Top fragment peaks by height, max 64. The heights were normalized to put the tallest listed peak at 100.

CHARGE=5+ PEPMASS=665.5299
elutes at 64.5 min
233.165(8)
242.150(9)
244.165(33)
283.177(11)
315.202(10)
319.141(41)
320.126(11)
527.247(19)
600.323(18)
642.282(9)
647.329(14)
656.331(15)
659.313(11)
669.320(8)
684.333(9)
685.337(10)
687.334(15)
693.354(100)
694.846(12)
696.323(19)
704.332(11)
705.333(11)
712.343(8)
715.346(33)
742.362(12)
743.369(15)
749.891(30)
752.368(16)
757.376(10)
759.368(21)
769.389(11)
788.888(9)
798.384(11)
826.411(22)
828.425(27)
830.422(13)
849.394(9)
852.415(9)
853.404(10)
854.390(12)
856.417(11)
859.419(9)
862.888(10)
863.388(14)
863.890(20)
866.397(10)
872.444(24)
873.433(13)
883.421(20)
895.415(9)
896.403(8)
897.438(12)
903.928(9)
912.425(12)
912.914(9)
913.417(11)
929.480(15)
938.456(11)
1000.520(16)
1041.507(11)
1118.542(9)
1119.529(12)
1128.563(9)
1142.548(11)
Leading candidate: no peptide assigned
Neutral mass: 3322.613 Da

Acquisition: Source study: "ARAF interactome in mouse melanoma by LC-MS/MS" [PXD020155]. The sample material stems from Mus musculus. Peptides were produced with trypsin as the protease. The spectra come from Q Exactive HF-X, and fragmentation was by HCD.